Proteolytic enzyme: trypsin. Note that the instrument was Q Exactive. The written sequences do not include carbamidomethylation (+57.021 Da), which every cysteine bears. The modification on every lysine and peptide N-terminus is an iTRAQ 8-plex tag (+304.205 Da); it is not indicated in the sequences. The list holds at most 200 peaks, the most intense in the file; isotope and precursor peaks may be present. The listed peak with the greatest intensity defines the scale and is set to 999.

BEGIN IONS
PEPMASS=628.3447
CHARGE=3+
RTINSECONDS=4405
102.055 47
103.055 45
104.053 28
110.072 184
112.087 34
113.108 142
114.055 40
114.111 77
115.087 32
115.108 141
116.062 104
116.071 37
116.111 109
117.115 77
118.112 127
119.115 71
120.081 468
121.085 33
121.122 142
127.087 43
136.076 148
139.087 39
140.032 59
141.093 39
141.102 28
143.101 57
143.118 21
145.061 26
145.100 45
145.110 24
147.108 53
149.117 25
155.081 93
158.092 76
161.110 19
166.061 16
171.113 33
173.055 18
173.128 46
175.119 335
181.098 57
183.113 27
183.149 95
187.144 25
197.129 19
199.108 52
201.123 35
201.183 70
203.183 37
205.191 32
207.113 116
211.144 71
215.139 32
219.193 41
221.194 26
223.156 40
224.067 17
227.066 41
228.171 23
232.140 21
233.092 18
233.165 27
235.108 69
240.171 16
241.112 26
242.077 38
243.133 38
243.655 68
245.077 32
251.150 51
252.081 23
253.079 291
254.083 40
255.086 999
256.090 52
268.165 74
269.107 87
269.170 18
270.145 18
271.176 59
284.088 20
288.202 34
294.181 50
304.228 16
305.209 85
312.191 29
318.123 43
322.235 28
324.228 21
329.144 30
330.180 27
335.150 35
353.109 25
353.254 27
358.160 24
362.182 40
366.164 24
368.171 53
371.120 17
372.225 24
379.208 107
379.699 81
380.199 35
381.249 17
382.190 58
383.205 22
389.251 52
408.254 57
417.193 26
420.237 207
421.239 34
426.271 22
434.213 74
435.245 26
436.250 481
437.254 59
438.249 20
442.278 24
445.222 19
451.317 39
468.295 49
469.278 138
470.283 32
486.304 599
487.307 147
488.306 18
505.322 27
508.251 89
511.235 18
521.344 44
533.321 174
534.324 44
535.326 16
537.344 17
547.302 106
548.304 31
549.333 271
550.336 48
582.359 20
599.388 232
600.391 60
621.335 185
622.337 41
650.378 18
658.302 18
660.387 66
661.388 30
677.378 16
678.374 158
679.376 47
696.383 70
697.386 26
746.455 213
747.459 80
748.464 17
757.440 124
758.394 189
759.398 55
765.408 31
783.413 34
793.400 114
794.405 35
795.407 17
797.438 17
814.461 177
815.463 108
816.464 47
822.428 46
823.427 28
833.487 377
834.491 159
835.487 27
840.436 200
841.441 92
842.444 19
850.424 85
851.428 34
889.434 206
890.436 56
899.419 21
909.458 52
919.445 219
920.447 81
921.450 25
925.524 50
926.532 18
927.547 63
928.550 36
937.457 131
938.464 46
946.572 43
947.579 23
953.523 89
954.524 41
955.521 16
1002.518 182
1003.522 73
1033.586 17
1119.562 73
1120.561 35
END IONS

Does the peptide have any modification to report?
Yes, the peptide bears deamidation on N4.

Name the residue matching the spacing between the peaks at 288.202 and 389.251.
The residue mass of threonine (T) is 101.048, which matches the gap of 101.049.

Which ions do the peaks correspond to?
| m/z | ion |
|---|---|
| 486.304 | y4 |
| 436.250 | b1 |
| 833.487 | y7 |
| 175.119 | y1 |
| 549.333 | b2 |
| 599.388 | y5 |
| 919.445 | b6-H2O |
| 746.455 | y6 |
| 834.491 | y7 iso1 |
| 678.374 | b3 |
| 487.307 | y4 iso1 |
| 113.108 | tag reporter |
| 121.122 | tag reporter |
| 115.108 | tag reporter |
| 469.278 | y4-NH3 |
| 937.457 | b6 |
| 118.112 | tag reporter |
| 793.400 | b4 |
| 116.111 | tag reporter |
| 850.424 | b5 |
| 920.447 | b6-H2O iso1 |
| 747.459 | y6 iso1 |
| 114.111 | tag reporter |
| 117.115 | tag reporter |
| 158.092 | y1-NH3 |
| 1119.562 | b8-H2O |
| 119.115 | tag reporter |
| 243.655 | y4 2+ |
| 600.391 | y5 iso1 |
| 271.176 | y2-NH3 |
| 437.254 | b1 iso1 |
| 408.254 | a1 |
| 909.458 | a6 |
| 389.251 | y3 |
| 294.181 | int. LPT-H2O |
| 468.295 | y4-H2O |
| 550.336 | b2 iso1 |
| 102.055 | imm(E) |
| 679.376 | b3 iso1 |
| 822.428 | a5 |
| 938.464 | b6 iso1 |
| 521.344 | a2 |
| 946.572 | y8 |
| 1120.561 | b8-H2O iso1 |
| 794.405 | b4 iso1 |
| 288.202 | y2 |
| 112.087 | imm(R-NH3) |
| 851.428 | b5 iso1 |
| 470.283 | y4-NH3 iso1 |
| 765.408 | a4 |
| 312.191 | int. LPT |
| 823.427 | a5 iso1 |
| 104.053 | imm(M) |
| 921.450 | b6-H2O iso2 |
| 358.160 | int. IEN[+0.9840] |
| 372.225 | y3-NH3 |
| 947.579 | y8 iso1 |
| 582.359 | y5-NH3 |
| 650.378 | a3 |
| 488.306 | y4 iso2 |
| 795.407 | b4 iso2 |
| 748.464 | y6 iso2 |

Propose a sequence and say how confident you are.
MIEN[+0.9840]GSLSFLPTLR
Match confidence: confident, 99%

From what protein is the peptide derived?
Biglycan (BGN, P21810), residues 267 to 280.